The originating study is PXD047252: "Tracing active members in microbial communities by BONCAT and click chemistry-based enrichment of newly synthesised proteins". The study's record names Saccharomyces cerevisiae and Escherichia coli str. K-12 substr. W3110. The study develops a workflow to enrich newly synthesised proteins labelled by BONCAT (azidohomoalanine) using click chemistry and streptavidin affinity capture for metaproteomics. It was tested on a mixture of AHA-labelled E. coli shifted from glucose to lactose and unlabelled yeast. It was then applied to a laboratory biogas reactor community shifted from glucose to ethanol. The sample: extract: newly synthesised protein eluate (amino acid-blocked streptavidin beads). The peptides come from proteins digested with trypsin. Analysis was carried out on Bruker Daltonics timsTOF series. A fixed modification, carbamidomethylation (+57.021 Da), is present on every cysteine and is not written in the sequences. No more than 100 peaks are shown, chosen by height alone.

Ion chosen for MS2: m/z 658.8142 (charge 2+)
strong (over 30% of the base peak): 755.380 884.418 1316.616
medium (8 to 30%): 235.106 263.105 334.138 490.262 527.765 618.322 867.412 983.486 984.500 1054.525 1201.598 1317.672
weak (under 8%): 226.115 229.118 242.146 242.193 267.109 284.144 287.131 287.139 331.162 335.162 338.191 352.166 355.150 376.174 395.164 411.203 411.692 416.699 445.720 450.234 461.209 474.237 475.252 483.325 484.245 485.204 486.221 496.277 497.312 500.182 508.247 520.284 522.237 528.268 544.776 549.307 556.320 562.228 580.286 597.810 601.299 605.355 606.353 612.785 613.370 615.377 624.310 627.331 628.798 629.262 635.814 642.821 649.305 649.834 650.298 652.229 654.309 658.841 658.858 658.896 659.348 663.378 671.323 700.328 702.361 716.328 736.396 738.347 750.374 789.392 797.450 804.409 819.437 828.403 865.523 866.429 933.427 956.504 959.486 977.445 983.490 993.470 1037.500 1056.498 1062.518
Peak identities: y4 = 490.262; y5 = 618.322; y6 = 755.380; y7 = 884.418; y8 = 983.490; y9 = 1054.525; y9^2 = 527.765; y10 = 1201.598; y10^2 = 601.299; b2 = 263.105; b3 = 334.138; y2-NH3 = 287.131; y6-NH3 = 738.347; y7-NH3 = 867.412; y9-NH3 = 1037.500; a2 = 235.106; p-NH3^2 = 650.298; p = 1316.616; internal EHQ = 395.164; y9^2 13C = 528.268
Call: DFAVEHQSVER
Probability correct: 0.99
Bond coverage: 7 of 10
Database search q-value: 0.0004
Precursor neutral mass: 1315.614 Da
Order taken from the database: S8-R11